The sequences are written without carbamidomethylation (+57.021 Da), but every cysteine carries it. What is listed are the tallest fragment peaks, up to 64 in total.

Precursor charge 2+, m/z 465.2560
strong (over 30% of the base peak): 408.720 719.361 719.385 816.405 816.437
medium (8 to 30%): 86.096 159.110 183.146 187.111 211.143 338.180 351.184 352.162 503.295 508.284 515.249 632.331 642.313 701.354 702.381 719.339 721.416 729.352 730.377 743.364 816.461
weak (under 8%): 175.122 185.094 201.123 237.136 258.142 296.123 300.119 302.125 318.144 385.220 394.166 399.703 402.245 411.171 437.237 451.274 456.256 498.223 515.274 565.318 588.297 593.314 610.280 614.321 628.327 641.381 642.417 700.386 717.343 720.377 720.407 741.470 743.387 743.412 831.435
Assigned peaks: 86.10: immonium L/I | 183.15: a2+ | 185.09: internal PS | 211.14: b2+ | 351.18: y6-H2O++ | 385.22: y3-NH3+ | 399.70: y7-H2O++ | 402.25: y3+ | 408.72: y7++ | 456.26: precursor-H2O++ | 503.30: y4+ | 614.32: y5-H2O+ | 632.33: y5+ | 701.35: y6-H2O+ | 719.36: y6+ | 816.44: y7+
Putative peptide: IPSETLNR, 99%
Modifications: none | Chemical formula: C39H68N12O14 | Share of listed intensity explained: 42% | Bond coverage: 5 of 7 | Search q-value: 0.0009 | Protein match: Transforming growth factor-beta-induced protein ig-h3 (TGFBI, Q15582) | Organism: Homo sapiens | Precursor neutral mass: 928.497 Da | Residues the ladder does not order: L6-R8

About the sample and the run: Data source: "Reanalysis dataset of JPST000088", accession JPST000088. Species: Homo sapiens. Digestion: trypsin. Run on TripleTOF 5600.